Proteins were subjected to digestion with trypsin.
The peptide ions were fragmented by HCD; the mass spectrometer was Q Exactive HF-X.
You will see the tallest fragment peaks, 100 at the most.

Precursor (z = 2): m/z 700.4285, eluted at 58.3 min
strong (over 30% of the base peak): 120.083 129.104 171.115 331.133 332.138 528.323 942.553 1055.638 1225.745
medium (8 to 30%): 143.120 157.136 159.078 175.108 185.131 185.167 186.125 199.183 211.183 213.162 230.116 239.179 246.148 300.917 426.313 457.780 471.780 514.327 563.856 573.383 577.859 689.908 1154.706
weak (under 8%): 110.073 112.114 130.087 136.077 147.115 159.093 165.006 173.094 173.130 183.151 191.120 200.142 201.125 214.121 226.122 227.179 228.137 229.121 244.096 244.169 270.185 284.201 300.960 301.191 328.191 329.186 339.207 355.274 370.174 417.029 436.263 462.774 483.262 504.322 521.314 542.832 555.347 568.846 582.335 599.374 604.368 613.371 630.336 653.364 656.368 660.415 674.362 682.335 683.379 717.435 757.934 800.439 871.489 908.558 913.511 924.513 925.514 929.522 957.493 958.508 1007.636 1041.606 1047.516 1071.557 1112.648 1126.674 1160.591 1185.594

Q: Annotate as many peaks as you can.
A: {"y2 +VG": 175.108, "y3 +A": 246.148, "b3 +KLL": 355.274, "b4 +A": 426.313, "b5 +F": 573.383, "b6 +S": 660.415, "b7 +G": 717.435, "b9++ +PG": 436.263, "b10 +A": 942.553, "b10++": 471.780, "b11 +L": 1055.638, "b11++": 528.323, "b12 +V": 1154.706, "b12++": 577.859, "b13 +A": 1225.745, "b13++": 613.371, "y3-H2O": 228.137, "b10-H2O++": 462.774, "b12-H2O++": 568.846, "b13-H2O++": 604.368, "internal PGA": 226.122, "internal VAV": 270.185, "internal ALV": 284.201, "internal PGAL": 339.207, "F immonium": 120.083}

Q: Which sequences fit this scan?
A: KLLAFSGPGALVAVG (prob. 99%)